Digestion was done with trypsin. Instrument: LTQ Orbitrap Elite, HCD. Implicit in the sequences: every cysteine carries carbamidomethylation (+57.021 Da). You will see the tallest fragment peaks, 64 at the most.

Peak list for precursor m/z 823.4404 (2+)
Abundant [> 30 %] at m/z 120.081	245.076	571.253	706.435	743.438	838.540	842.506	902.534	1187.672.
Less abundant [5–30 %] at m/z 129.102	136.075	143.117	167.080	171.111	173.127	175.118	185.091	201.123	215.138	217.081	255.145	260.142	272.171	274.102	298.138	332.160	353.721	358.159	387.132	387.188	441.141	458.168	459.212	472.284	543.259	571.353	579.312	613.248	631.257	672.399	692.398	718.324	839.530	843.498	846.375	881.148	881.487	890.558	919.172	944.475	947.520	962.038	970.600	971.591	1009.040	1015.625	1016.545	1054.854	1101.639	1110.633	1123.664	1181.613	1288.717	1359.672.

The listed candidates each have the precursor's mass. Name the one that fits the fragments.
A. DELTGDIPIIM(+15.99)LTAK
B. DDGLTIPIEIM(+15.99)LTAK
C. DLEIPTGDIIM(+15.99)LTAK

A, which is DELTGDIPIIM(+15.99)LTAK. Matched b and y fragment ions: 10 for A, 2 for B and 4 for C.

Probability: 99%
Peak annotations:
- y(1)-H2O+, 129.10
- y(2)-NH3+, 201.12
- a(2)+, 217.08
- b(2)+, 245.08
- int TGD, 274.10
- b(3)+, 358.16
- int LTGD, 387.19
- b(4)+, 459.21
- y(5)+, 579.31
- b(6)-H2O+, 613.25
- b(6)+, 631.26
- y(6)+, 692.40
- y(8)-CH4SO+, 838.54
- y(8)+, 902.53
- y(9)+, 1015.63
- y(11)-CH4SO+, 1123.66
- y(11)+, 1187.67
- y(12)+, 1288.72